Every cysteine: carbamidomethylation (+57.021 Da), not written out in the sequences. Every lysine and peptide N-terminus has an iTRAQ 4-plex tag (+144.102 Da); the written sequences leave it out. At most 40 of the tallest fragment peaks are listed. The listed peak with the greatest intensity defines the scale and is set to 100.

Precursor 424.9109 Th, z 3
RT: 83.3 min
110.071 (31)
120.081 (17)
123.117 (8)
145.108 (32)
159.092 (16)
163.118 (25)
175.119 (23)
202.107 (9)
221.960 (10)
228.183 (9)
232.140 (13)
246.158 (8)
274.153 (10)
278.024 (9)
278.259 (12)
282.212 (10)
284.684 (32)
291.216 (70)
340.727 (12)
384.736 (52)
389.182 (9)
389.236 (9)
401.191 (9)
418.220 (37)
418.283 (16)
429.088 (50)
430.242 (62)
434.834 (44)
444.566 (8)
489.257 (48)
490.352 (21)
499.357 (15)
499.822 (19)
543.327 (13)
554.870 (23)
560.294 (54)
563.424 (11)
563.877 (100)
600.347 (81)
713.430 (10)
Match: VADIGLAAWGR
Probability correct: 99%
Modified residues: only the fixed ones | Formula: C55[13C]3H93N16[15N]O15 | Error: +0.1 ppm | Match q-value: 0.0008 | Protein: Adenosylhomocysteinase (AHCY, P23526) | Order taken from the database: V1-D3
Peak annotations:
m/z 145.108: cleaved tag
m/z 159.092: immonium W
m/z 175.119: y1
m/z 232.140: y2
m/z 401.191: y3-NH3
m/z 418.220: y3
m/z 430.242: b3
m/z 489.257: y4
m/z 543.327: b4
m/z 560.294: y5
m/z 600.347: b5
m/z 713.430: b6

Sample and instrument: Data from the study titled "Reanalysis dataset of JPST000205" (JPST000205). The sample material stems from Homo sapiens. Quantitative proteomics comparing a metastatic clone of the colorectal cancer cell line HCT116 with its non-metastatic parent clone. Samples were iTRAQ 4-plex labelled (metastatic: 116/117. Sample conditions: strain: HCT116; material: cells; health: colorectal cancer; itraq mix: metastatic clone (116, 117) vs non-metastatic parent clone (114, 115). The proteins underwent trypsin digestion. Mass spectrometer used: LTQ Orbitrap Velos.